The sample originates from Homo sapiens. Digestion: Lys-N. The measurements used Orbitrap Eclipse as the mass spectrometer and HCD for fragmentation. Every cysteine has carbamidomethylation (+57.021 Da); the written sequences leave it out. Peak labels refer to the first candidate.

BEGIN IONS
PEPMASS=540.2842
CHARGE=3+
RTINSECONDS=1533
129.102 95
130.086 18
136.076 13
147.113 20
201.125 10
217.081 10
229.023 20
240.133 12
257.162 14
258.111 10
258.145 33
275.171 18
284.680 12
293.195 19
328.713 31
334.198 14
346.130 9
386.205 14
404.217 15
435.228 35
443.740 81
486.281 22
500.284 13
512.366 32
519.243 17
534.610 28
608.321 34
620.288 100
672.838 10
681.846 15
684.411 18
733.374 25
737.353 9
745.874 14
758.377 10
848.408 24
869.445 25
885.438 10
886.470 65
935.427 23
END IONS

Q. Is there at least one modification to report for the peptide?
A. No modification to report.

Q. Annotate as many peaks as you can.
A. 147.113 [y1 +K]; 275.171 [y2 +Q]; 404.217 [y3 +E]; 519.243 [y4 +D]; 620.288 [y5 +T]; 733.374 [y6 +I]; 848.408 [y7 +D]; 935.427 [y8 +S]; 681.846 [y12²⁺]; 745.874 [y13²⁺ +Q]; 257.162 [b2 +KQ]; 500.284 [b4 +RS]; 684.411 [b6 +LA]; 886.470 [b8 +SD]; 443.740 [b8²⁺]; 608.321 [b11²⁺ +ITD]; 672.838 [b12²⁺ +E]; 129.102 [y1-H2O]; 130.086 [y1-NH3]; 258.145 [y2-NH3]; 386.205 [y3-H2O]; 737.353 [y13-NH3²⁺]; 240.133 [b2-NH3]; 334.198 [b6-NH3²⁺]; 869.445 [b8-NH3]; 435.228 [b8-NH3²⁺]; 534.610 [precursor-NH3³⁺]; 201.125 [int. SL]; 217.081 [int. TD]

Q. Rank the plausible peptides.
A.
  KQRSLASDITDEQK (prob. 0.99)

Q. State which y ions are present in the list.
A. y1, y2, y3, y4, y5, y6, y7, y8, y12 and y13.

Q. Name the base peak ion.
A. The peak at m/z 620.288 is the ion y5, which here means the last 5 residues (TDEQK), charge 1+.

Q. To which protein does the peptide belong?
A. Ribosyldihydronicotinamide dehydrogenase [quinone] (NQO2, P16083), residues 77 to 90.